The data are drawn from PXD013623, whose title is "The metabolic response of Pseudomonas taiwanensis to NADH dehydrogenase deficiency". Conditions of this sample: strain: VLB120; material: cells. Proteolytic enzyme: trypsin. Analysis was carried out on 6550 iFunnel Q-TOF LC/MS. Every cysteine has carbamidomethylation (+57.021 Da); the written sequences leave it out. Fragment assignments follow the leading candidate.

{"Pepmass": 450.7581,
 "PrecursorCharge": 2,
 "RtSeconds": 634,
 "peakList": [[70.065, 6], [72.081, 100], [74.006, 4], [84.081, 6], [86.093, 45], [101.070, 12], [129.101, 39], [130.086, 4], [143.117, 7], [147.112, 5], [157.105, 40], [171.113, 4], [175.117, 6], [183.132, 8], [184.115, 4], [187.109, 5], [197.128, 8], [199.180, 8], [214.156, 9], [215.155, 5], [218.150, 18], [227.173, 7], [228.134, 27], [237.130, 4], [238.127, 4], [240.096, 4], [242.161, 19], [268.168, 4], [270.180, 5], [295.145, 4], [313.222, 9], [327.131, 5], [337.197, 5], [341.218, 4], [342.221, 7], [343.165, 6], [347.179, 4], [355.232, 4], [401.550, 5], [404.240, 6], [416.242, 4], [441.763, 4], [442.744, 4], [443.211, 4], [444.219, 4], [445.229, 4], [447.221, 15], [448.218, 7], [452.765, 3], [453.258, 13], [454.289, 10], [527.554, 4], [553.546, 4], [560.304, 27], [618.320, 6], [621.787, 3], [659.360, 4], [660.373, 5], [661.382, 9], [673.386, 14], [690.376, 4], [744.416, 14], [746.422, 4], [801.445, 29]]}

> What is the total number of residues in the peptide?
Its length is 9 residues.

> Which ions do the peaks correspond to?
147.11 [y1]; 218.15 [y2]; 447.22 [y4]; 560.30 [y5]; 673.39 [y6]; 337.20 [y6^2]; 744.42 [y7]; 801.45 [y8]; 228.13 [b3]; 341.22 [b4]; 130.09 [y1-NH3]; 129.10 [a2]; 313.22 [a4]; 199.18 [LI-CO internal]; 227.17 [LI internal]; 355.23 [GALI internal]; 72.08 [immonium V]; 84.08 [immonium K-NH3]

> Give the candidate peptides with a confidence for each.
VGALINDAK - high, 99%

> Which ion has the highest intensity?
m/z 72.081 represents immonium V, namely the immonium ion of valine.

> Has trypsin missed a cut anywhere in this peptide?
No site was missed.

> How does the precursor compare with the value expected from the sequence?
Error in ppm: -6.6 (calculated m/z 450.7611).

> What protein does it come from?
Phenylalanine--tRNA ligase alpha subunit (pheS, A0A7L9GAW8), residues 56 to 64.